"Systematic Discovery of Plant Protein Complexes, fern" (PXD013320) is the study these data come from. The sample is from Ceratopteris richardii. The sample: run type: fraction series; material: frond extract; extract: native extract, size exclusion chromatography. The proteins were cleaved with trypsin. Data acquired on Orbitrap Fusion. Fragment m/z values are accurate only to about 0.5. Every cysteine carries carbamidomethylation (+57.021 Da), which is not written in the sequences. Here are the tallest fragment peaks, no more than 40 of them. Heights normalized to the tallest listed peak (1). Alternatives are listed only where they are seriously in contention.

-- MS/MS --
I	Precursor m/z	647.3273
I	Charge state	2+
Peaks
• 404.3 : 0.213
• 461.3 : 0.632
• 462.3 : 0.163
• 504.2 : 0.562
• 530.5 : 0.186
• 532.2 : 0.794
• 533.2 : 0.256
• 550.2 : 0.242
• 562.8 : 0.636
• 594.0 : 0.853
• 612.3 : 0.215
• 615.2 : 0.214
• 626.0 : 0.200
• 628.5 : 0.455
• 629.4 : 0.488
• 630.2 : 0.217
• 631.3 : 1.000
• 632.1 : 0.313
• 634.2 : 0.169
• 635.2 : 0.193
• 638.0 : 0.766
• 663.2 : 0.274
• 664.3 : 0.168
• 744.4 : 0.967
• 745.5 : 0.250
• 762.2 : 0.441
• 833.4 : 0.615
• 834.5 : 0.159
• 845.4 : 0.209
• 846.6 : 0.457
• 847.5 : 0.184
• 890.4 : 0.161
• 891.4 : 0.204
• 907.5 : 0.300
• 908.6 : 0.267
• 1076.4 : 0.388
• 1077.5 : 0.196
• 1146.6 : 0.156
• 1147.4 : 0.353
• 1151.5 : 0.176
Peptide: AADEYIVAGWAK (confidence 99%)
Error: -0.0 ppm; Cleavages seen: 10 of 11; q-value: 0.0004; Source protein: GST N-terminal domain-containing protein (KP509_22G075700, A0A8T2S6J9); Protein positions: 277-288; Neutral mass: 1292.640 Da
Annotation: y3 at 404.3, y4 at 461.3, y5 at 532.2, y6 at 631.3, y7 at 744.4, y8 at 907.5, y10 at 1151.5, y11++ at 612.3, b5 at 550.2, b6 at 663.2, b7 at 762.2, b8 at 833.4, b9 at 890.4, b10 at 1076.4, b11 at 1147.4, p-H2O++ at 638.0, y4 isotope at 462.3, y5 isotope at 533.2, y6 isotope at 632.1, y7 isotope at 745.5, b8 isotope at 834.5, b10 isotope at 1077.5